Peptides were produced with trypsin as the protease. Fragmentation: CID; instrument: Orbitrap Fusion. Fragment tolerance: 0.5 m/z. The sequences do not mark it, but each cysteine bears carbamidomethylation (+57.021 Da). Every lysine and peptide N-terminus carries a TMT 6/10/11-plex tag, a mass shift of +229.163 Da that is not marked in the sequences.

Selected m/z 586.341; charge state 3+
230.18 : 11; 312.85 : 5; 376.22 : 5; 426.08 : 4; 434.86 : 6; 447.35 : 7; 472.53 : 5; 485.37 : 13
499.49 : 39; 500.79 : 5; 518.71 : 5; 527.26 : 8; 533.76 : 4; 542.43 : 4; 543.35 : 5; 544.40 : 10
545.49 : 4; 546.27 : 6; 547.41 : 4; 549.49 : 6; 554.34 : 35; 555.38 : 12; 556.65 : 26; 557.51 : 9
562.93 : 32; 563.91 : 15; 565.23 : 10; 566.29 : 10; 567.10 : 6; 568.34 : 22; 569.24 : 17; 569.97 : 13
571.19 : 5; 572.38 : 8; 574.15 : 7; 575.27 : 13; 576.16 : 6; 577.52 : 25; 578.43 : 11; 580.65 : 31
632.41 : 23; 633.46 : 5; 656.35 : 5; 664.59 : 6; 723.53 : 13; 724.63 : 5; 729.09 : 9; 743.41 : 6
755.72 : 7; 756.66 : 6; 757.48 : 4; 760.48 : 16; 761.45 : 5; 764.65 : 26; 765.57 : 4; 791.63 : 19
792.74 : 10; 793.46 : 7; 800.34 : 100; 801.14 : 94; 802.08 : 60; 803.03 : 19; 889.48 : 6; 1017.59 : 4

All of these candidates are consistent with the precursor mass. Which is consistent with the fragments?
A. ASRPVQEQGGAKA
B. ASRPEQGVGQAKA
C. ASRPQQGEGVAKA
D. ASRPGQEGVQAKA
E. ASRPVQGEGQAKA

Select A (ASRPVQEQGGAKA). Matched b and y fragment ions: 13 for A, 7 for B, 8 for C, 7 for D and 9 for E.

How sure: 99%
Fragment assignments: 447.35 y2 | 575.27 y4 | 632.41 y5 | 760.48 y6 | 889.48 y7 | 1017.59 y8 | 729.09 y12++ | 544.40 b3 | 434.86 b6++ | 499.49 b7++ | 723.53 b5-NH3 | 554.34 b8-H2O++ | 580.65 precursor-H2O+++ | 545.49 b3 isotope | 576.16 y4 isotope | 633.46 y5 isotope | 724.63 b5-NH3 isotope | 761.45 y6 isotope